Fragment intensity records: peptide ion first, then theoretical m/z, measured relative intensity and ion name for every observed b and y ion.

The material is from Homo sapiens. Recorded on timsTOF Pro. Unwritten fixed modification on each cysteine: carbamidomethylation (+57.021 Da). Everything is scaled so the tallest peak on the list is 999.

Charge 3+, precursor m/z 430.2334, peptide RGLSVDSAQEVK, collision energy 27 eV
375.224 340 y3
414.246 944 b4
503.282 999 y4
574.320 549 y5
628.341 417 b6
661.352 966 y6
776.378 637 y7

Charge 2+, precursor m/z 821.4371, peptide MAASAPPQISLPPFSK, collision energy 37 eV
274.122 260 b3
361.154 669 b4
432.191 401 b5
575.319 480 y5
775.435 999 y7
867.439 559 b9
888.519 330 y8
1210.683 173 y11
1281.720 354 y12

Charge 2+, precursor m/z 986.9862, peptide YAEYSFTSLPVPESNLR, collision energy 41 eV
288.203 66 y2
364.150 566 b3
489.278 361 y4
527.214 403 b4
614.246 60 b5
715.373 668 y6
761.314 205 b6
862.362 265 b7
911.495 999 y8
949.394 638 b8
1024.579 259 y9
1062.478 313 b9
1111.611 337 y10
1212.658 211 y11
1258.599 277 b11
1359.727 523 y12

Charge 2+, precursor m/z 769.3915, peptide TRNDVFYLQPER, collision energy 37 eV
487.226 999 b4
529.273 318 y4
733.363 351 b6
896.426 384 b7
952.489 373 y7
1009.510 615 b8
1051.557 395 y8
1137.569 230 b9

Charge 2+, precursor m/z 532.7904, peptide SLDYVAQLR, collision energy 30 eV
316.150 751 b3
416.262 516 y3
479.214 590 b4
487.299 999 y4
586.367 697 y5
749.430 570 y6
864.457 691 y7
890.462 442 b8

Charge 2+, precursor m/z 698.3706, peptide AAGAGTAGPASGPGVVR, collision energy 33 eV
429.209 542 b6
500.246 441 b7
527.330 999 y5
557.268 70 b8
584.352 465 y6
671.383 418 y7
725.358 403 b10
742.421 325 y8
839.473 542 y9
896.495 565 y10
967.532 643 y11
1068.580 294 y12
1125.601 364 y13
1221.622 581 b16

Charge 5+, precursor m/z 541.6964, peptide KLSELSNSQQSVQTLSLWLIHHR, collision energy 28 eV
312.178 132 y2
329.218 431 b3
338.206 348 y5^2+
430.230 401 b8^2+
431.246 575 y6^2+
449.237 613 y3
458.261 594 b4
487.788 344 y7^2+
531.304 999 y8^2+
558.288 246 b10^2+
562.321 530 y4
571.345 575 b5
587.846 367 y9^2+
638.370 412 y10^2+
658.377 371 b6
675.405 261 y5
702.399 269 y11^2+
751.933 212 y12^2+
772.420 424 b7
795.449 238 y13^2+
822.434 322 b15^2+
859.452 227 b8
859.478 549 y14^2+
861.484 431 y6
974.568 125 y7
987.511 121 b9
1061.600 193 y8
1174.684 235 y9